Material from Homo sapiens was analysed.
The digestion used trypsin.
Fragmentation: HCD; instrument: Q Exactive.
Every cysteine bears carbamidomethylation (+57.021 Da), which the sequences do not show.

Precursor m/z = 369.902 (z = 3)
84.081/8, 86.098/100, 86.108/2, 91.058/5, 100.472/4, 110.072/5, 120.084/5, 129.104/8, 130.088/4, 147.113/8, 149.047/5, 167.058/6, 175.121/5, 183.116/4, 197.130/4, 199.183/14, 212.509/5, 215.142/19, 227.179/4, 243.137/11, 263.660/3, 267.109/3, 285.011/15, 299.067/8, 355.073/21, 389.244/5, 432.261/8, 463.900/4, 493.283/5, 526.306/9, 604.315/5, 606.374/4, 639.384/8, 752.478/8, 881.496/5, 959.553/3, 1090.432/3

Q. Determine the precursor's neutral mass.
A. With 1.00728 as the proton mass, (m/z − 1.00728) × 3 = 1106.684 Da.

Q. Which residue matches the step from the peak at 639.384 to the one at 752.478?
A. Peak-to-peak difference 113.094; matches leucine or isoleucine (L/I), residue mass 113.084.

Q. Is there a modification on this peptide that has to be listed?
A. None.

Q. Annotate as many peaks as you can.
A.
y1 147.113
y3 389.244
y4 526.306
y4(2+) 263.660
y5 639.384
y6 752.478
y7 881.496
b2 227.179
y1-H2O 129.104
y1-NH3 130.088
y7-H2O(2+) 432.261
a2 199.183
int(LE-CO) 215.142
int(LE) 243.137
int(EILH) 493.283
imm. K-NH3 84.081
imm. L/I 86.098
imm. H 110.072

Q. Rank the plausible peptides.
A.
- LLEILHEIK (prob. 0.99)

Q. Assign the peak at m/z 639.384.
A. You are looking at y5 at m/z 639.384, which corresponds to the last 5 residues (LHEIK), charge 1+.

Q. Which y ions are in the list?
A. y1, y3, y4, y5, y6 and y7.